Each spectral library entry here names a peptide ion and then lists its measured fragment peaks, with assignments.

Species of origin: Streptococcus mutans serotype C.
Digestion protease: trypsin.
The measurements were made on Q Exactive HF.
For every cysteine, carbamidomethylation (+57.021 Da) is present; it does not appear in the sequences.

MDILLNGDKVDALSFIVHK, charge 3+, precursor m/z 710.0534
mz=247.075 int=100 b2
mz=360.157 int=84 b3
mz=284.168 int=61 y2
mz=1220.673 int=61
mz=1029.573 int=48 y9
mz=303.673 int=47
mz=1024.555 int=46
mz=730.419 int=41 y6
mz=266.160 int=37 y2-H2O
mz=828.450 int=33 y15^2+
mz=610.840 int=32
mz=383.241 int=30 y3
mz=923.501 int=26
mz=1128.631 int=25 y10
mz=201.123 int=24 int LS
mz=229.118 int=23 int DI
mz=216.097 int=23
mz=227.176 int=21 int IL
mz=201.069 int=21
mz=171.113 int=21
mz=175.120 int=21
mz=884.991 int=20 y16^2+
mz=771.915 int=20 y14^2+
mz=199.180 int=19 int IL-CO
mz=219.080 int=19 a2
mz=147.112 int=19 y1
mz=1030.564 int=19
mz=342.203 int=17 int DIL
mz=914.544 int=17 y8
mz=237.134 int=17 int VH
mz=843.505 int=16 y7
mz=809.459 int=16
mz=1160.560 int=16
mz=233.165 int=15 int FI-CO
mz=284.198 int=14
mz=775.339 int=13
mz=473.244 int=10 b4
mz=643.390 int=10 y5
mz=159.091 int=9
mz=1335.701 int=9
mz=283.139 int=9
mz=169.134 int=9
mz=197.128 int=9
mz=318.178 int=9
mz=156.076 int=8
mz=173.128 int=8 int LS-CO
mz=496.324 int=8 y4
mz=1259.665 int=8
mz=401.287 int=8
mz=1123.624 int=8
mz=332.161 int=8 a3
mz=813.406 int=8
mz=235.106 int=8 int SF
mz=922.523 int=8
mz=261.160 int=7 int FI
mz=288.201 int=7
mz=516.314 int=7
mz=219.113 int=7
mz=719.355 int=7
mz=687.338 int=7
mz=1485.795 int=7
mz=822.355 int=7
mz=615.380 int=6
mz=172.071 int=6 int NG
Posterior probability: 0.99

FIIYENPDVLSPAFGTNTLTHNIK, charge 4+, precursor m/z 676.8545
mz=233.164 int=100 a2
mz=707.375 int=71 y13^2+
mz=1098.586 int=64 y10
mz=261.159 int=64 b2
mz=213.086 int=52 int PD
mz=374.240 int=47 b3
mz=645.357 int=45
mz=758.438 int=35
mz=1245.662 int=30 y11
mz=612.344 int=30 y5
mz=1246.645 int=28
mz=780.396 int=27 b6
mz=532.270 int=26
mz=511.296 int=25 y4
mz=201.123 int=25 int LS
mz=312.155 int=23 int PDV
mz=751.392 int=22 y14^2+ iso1
mz=1413.723 int=22 y13
mz=293.112 int=22 int YE
mz=216.962 int=21
mz=249.160 int=21 int IY-CO
mz=725.426 int=21 y6
mz=940.511 int=21 y8
mz=890.444 int=21
mz=737.356 int=20
mz=277.154 int=20 int IY
mz=256.129 int=20 int SPA
mz=826.461 int=19 y7
mz=829.479 int=19
mz=263.102 int=18
mz=407.155 int=18 int YEN
mz=1041.556 int=17 y9
mz=743.443 int=17
mz=666.345 int=17 b5
mz=750.886 int=17 y14^2+
mz=964.477 int=17 a8
mz=868.479 int=16
mz=327.129 int=10 int NPD
mz=1316.669 int=10 y12
mz=1088.528 int=10
mz=755.401 int=9
mz=235.108 int=9
mz=871.487 int=9
mz=996.532 int=9
mz=559.318 int=8
mz=212.103 int=8 int NP
mz=623.828 int=8
mz=830.466 int=8
mz=1091.524 int=8 b9
mz=228.133 int=8 int NI
mz=1081.561 int=8 y10-NH3
mz=265.118 int=8 int YE-CO
mz=216.987 int=8
mz=1100.565 int=8
mz=474.232 int=7 int PAFGT
mz=895.474 int=7
mz=992.462 int=7 b8
mz=199.180 int=7
mz=406.202 int=7
mz=553.257 int=7
mz=549.798 int=7 y10^2+
mz=1034.559 int=7
mz=292.127 int=7
mz=1071.515 int=7
Posterior probability: 0.99